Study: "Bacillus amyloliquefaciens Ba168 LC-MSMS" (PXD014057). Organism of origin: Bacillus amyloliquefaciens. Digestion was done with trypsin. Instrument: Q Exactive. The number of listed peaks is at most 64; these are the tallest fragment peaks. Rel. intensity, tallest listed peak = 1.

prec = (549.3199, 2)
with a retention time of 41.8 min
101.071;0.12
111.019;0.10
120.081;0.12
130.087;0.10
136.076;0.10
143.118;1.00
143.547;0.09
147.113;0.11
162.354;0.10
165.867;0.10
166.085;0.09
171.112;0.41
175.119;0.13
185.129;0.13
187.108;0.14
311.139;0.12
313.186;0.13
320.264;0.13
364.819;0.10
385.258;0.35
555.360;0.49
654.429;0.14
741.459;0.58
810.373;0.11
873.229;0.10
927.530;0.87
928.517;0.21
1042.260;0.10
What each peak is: 175.119: y1; 385.258: y3; 555.360: y5; 654.429: y6; 741.459: y7; 927.530: y9; 171.112: b2; 143.118: a2; 187.108: internal SV
Sequence: AVGESVAVPLR, 99%
Mods: none
Monoisotopic mass: 1096.6241 Da
Error: +1.1 ppm
Share of listed intensity explained: 66%
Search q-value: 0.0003
Neutral mass: 1096.625 Da
Residues the ladder does not order: A1-V2, G3-E4, A7-V8, P9-L10